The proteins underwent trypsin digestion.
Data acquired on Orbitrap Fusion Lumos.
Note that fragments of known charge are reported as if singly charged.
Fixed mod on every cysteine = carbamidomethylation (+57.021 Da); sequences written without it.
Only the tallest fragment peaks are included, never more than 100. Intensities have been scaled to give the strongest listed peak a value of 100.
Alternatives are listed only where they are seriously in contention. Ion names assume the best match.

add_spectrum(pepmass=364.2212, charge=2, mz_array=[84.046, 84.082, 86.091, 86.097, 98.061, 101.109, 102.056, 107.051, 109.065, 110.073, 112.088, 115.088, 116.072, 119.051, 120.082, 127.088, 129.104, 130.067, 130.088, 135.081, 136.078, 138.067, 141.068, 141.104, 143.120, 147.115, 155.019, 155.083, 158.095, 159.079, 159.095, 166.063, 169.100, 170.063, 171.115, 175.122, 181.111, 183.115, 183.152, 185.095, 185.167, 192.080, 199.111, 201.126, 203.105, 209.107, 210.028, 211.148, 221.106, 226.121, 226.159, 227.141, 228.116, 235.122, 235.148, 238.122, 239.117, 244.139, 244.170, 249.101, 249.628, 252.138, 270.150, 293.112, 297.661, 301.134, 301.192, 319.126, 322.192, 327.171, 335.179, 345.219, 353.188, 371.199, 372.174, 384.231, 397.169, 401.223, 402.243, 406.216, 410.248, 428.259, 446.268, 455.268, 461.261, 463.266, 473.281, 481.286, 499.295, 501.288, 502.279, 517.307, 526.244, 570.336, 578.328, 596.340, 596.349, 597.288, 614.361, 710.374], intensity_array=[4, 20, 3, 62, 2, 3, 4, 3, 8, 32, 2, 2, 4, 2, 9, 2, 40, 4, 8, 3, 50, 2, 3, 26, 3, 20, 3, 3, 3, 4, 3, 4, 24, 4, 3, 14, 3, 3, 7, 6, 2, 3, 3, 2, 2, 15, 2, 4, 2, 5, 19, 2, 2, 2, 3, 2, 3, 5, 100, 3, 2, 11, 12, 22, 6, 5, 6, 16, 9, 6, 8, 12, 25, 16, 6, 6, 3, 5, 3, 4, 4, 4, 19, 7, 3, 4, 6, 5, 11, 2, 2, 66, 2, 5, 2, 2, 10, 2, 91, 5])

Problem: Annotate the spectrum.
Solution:
- y1, 147.12
- y2, 244.17
- y3, 345.22
- y4, 446.27
- y5, 517.31
- y6, 614.36
- b2, 211.15
- y1-H2O, 129.10
- y1-NH3, 130.09
- y2-H2O, 226.16
- y2-NH3, 227.14
- y4-H2O, 428.26
- y5-H2O, 499.30
- y6-H2O, 596.35
- a2, 183.15
- internal PAT-H2O, 252.14
- internal PAT, 270.15
- internal PATT, 371.20
- immonium K-NH3, 84.08
- immonium L/I, 86.10
- immonium K, 101.11

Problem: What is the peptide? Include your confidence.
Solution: LPATTPK (0.99)